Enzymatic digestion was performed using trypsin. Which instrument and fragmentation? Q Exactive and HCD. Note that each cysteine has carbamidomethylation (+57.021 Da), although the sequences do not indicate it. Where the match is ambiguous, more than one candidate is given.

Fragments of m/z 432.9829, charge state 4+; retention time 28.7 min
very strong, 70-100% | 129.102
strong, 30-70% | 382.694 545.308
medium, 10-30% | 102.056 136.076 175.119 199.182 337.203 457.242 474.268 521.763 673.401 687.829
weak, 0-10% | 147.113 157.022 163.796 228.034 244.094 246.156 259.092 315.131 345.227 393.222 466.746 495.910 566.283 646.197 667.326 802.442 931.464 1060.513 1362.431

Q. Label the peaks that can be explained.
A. [(102.056, "immonium E"), (175.119, "y1"), (199.182, "a2"), (244.094, "int NE"), (246.156, "y2"), (259.092, "int EE"), (315.131, "int NEA"), (337.203, "y6^2"), (345.227, "y3"), (457.242, "y4-17"), (474.268, "y4"), (521.763, "y9-18^2"), (545.308, "y5"), (566.283, "y10^2"), (673.401, "y6"), (687.829, "y12^2"), (802.442, "y7"), (1060.513, "y9")]

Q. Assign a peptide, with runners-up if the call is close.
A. ILKNEAEEEKAEVAR
ID confidence: firm
Alternatives: none close